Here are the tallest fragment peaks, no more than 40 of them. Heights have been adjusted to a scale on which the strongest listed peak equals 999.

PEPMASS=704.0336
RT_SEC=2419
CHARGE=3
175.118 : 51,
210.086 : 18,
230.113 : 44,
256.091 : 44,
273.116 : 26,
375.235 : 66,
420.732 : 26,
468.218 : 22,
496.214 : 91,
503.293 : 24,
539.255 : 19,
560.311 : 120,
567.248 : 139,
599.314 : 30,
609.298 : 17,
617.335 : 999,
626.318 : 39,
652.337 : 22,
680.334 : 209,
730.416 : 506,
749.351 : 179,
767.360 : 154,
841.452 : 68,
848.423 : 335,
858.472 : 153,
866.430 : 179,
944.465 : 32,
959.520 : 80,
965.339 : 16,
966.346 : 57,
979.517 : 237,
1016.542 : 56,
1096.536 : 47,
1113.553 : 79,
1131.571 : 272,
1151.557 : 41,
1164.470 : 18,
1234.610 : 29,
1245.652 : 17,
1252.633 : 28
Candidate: ASAEHALSVLN[Deamidated]GTQLGGQSIR (99%)
PTMs: deamidation on N11; Formula: C88H148N28O32; Monoisotopic mass: 2109.0814 Da; Precursor error: -1.2 ppm; Intensity explained: 93%; Precursor neutral mass: 2109.079 Da
Interpreted peaks: y6 at 617.34, y7 at 730.42, b9-H2O at 848.42, y11 at 1131.57, b10 at 979.52, b7 at 680.33, b9 at 866.43, b8-H2O at 749.35, b8 at 767.36, y8 at 858.47, b6 at 567.25, y5 at 560.31, b5 at 496.21, y9 at 959.52, y11-H2O at 1113.55, y8-NH3 at 841.45, y3 at 375.24, y10 at 1016.54, y1 at 175.12, b3 at 230.11, b12 at 1151.56, b13-H2O at 1234.61, b13 at 1252.63, y8-H2O(2+) at 420.73, internal GQS at 273.12, y4 at 503.29, a7 at 652.34, a5 at 468.22, b11-NH3(2+) at 539.26

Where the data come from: Taxonomy: Arabidopsis thaliana. enzyme=trypsin.